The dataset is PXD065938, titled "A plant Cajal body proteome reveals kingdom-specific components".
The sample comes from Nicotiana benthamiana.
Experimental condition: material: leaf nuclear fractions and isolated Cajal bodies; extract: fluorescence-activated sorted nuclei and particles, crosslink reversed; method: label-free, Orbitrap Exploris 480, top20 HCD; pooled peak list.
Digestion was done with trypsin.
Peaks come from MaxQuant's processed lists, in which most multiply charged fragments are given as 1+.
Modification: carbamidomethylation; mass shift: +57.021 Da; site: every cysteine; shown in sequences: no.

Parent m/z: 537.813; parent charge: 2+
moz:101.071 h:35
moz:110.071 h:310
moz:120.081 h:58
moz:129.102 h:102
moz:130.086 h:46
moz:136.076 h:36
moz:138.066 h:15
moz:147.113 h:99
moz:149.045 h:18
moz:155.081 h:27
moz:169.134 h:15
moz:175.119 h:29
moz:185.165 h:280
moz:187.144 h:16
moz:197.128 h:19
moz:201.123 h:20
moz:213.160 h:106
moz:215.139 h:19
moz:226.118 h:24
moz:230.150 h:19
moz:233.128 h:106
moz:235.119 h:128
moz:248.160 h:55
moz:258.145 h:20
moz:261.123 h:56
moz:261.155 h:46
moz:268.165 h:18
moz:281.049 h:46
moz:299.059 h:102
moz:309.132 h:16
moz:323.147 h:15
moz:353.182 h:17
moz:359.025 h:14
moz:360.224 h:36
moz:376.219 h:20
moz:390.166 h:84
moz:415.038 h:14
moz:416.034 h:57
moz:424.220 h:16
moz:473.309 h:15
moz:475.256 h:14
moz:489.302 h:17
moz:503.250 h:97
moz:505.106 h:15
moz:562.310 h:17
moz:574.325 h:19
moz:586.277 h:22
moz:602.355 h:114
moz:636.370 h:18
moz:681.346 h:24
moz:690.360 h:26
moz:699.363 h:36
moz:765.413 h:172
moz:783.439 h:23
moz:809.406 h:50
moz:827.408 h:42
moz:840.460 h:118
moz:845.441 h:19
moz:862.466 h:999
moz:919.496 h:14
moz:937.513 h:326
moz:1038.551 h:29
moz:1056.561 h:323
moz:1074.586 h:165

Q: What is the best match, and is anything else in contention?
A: LVPYEIVNK
Confidence: 99%
Other contenders: none found

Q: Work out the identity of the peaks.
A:
129.102 → y1-H2O
130.086 → y1-NH3
136.076 → imm. Y
147.113 → y1
169.134 → internal VP-CO
185.165 → a2
197.128 → internal VP
213.160 → b2
233.128 → internal PY-CO
261.123 → internal PY
261.155 → y2
360.224 → y3
390.166 → internal PYE
473.309 → y4
503.250 → internal PYEI
602.355 → y5
765.413 → y6
845.441 → y7-NH3
862.466 → y7